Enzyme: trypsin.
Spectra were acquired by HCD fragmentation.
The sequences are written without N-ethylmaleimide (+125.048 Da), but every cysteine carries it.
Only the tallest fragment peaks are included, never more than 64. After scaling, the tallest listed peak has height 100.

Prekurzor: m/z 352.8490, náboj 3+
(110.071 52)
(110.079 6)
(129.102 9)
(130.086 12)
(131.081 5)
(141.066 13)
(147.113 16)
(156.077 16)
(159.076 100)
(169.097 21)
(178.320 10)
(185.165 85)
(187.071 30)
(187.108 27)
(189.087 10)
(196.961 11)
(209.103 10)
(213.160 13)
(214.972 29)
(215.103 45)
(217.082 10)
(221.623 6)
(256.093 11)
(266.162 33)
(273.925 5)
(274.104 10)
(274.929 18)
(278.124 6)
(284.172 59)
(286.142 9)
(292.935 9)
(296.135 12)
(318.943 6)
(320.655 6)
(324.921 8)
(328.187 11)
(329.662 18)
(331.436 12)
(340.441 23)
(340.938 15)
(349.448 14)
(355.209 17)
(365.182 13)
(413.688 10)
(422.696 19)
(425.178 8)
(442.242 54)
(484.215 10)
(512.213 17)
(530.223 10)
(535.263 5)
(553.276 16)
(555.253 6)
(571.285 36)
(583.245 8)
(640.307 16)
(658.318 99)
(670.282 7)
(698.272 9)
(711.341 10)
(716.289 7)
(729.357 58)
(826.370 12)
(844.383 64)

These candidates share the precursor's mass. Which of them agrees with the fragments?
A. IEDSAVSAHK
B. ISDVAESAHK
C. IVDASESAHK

Which one? C, IVDASESAHK. Match counts for b and y ions: 5 for A, 7 for B and 15 for C.

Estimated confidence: firm, 99%
Marked peaks:
imm. H: 110.071
y1-H2O: 129.102
y1-NH3: 130.086
AS-CO internal: 131.081
AS-H2O internal: 141.066
y1: 147.113
AS internal: 159.076
a2: 185.165
DA internal: 187.071
VD-CO internal: 187.108
SE-CO internal: 189.087
AH internal: 209.103
b2: 213.160
VD internal: 215.103
SE internal: 217.082
y4++: 221.623
DAS-H2O internal: 256.093
y2-H2O: 266.162
DAS internal: 274.104
SAH-H2O internal: 278.124
y2: 284.172
y5++: 286.142
SAH internal: 296.135
y6-H2O++: 320.655
b3: 328.187
y6++: 329.662
y3: 355.209
y7++: 365.182
y8-H2O++: 413.688
y8++: 422.696
ESAH internal: 425.178
y4: 442.242
y5-H2O: 553.276
y5: 571.285
y6-H2O: 640.307
y6: 658.318
y7-H2O: 711.341
y7: 729.357
y8-H2O: 826.370
y8: 844.383